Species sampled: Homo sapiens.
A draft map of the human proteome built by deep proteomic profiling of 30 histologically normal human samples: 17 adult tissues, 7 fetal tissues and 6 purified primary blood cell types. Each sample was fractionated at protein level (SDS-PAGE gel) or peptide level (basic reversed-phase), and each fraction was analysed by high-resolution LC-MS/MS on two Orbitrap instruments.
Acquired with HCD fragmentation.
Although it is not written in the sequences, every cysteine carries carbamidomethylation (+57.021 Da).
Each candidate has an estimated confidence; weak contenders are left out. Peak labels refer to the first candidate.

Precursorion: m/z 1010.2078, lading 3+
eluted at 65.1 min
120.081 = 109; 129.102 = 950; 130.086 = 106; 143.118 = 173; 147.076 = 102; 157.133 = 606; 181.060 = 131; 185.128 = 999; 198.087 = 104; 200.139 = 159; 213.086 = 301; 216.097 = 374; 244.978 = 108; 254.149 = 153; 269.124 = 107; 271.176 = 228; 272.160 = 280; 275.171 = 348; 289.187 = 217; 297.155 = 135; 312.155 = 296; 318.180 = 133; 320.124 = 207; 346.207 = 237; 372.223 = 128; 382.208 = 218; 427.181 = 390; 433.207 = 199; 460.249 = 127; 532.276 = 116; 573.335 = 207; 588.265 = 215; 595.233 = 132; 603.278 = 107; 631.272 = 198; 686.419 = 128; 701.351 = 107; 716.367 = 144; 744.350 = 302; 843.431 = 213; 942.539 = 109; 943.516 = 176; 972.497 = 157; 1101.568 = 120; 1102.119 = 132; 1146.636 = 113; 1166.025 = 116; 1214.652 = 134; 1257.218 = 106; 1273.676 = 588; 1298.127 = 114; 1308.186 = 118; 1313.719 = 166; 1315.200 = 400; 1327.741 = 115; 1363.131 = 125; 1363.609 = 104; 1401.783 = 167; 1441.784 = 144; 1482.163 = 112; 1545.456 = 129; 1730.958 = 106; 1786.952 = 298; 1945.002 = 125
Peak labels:
y1: 147.076
y2: 275.171
y3: 346.207
y4: 460.249
y5: 573.335
y6: 686.419
y11: 1273.676
y12: 1401.783
y17: 1786.952
y18^2+: 943.516
y21^2+: 1102.119
y25^2+: 1315.200
b2: 185.128
b3: 272.160
b3-H2O: 254.149
b4-H2O: 382.208
a2: 157.133
int. SQ-H2O: 198.087
int. AK: 200.139
int. PD: 213.086
int. SQ: 216.097
int. PDV: 312.155
int. GFL: 318.180
int. DGF: 320.124
int. PDVD: 427.181
int. DGFL: 433.207
int. PEFVD: 588.265
int. PDVDGF: 631.272
int. PEFVDI: 701.351
imm. F: 120.081
Match: LASQPDVDGFLVGGASLKPEFVDIINAKQ (0.99)
Mods: none
Error: +3.3 ppm
Cleavages seen: 14 of 28
Protein match: Triosephosphate isomerase (TPI1, P60174)
Protein positions: 221-249
Protein's organism: Homo sapiens
Order not fixed by the main ion series: L1-A2, P5-D8, G9-L11, G13-L17, P19-D23